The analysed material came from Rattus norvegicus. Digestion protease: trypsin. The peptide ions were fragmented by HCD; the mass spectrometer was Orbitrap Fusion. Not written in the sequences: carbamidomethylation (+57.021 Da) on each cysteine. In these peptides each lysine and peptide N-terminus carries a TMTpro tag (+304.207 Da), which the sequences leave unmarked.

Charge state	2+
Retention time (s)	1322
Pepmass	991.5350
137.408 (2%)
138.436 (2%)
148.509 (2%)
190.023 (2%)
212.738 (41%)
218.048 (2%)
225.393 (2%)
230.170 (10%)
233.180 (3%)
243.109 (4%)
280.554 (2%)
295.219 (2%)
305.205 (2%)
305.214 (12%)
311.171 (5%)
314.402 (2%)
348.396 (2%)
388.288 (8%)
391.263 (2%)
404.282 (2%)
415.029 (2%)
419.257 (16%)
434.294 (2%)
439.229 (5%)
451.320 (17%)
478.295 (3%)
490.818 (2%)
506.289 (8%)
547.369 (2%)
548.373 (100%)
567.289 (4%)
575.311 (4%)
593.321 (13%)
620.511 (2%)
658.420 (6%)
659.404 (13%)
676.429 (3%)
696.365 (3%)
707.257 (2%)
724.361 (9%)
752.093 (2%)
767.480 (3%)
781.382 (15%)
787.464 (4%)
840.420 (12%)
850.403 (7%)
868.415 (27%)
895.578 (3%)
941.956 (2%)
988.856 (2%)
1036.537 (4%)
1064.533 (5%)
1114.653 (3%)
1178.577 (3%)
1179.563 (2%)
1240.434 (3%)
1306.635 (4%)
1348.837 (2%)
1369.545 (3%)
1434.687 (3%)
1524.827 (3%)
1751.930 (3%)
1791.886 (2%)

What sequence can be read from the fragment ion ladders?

Since the precursor at m/z 991.5350 has charge 2+, its neutral mass is 1981.055 Da.

y series (read from the C-terminus; start 19.018, water plus a proton):
y1 451.320: +432.302 = K(+304.21)
y2 548.373: +97.053 = P
y3 676.429: +128.056 = Q
y? 1114.653: +438.224 = unidentified residues
Difference between MH+ and the last y ion: 867.41 = unidentified residues

The b series is read from the N-terminus and starts from a proton (1.007):
b1 419.257: +418.250 = N with the terminal +304.21
b2 506.289: +87.032 = S
b3 593.321: +87.032 = S
b4 724.361: +131.040 = M
b5 781.382: +57.021 = G
b6 868.415: +87.033 = S
b8 1064.533: +196.118 = possibly P + V (order not shown)
b9 1178.577: +114.044 = N
b10 1306.635: +128.058 = Q
b11 1434.687: +128.052 = Q
Step from the final b ion to the whole peptide (MH+ - H2O): 529.37 = possibly K(+304.21) + P (order not shown)

The steps fix NSSMGS(196.118 Da)NQQPK, where a mass stands for residues that they leave open.

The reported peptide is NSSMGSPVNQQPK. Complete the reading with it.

The gap of 196.118 is PV, calculated 196.121.
Peptide mass: 1981.055 Da (calculated).

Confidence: confident, 99%
Marked peaks:
548.373	y2+
868.415	b6+
451.320	y1+
419.257	b1+
781.382	b5+
593.321	b3+
659.404	y3-NH3+
305.214	tag ion
840.420	a6+
724.361	b4+
506.289	b2+
850.403	b6-H2O+
658.420	y3-H2O+
311.171	internal PVN
1064.533	b8+
439.229	internal PVNQ
787.464	y4-NH3+
567.289	internal PVNQQ
1036.537	a8+
1306.635	b10+
243.109	internal NQ
575.311	b3-H2O+
1114.653	y7+
478.295	a2+
1434.687	b11+
1178.577	b9+
696.365	a4+
676.429	y3+
391.263	a1+
434.294	y1-NH3+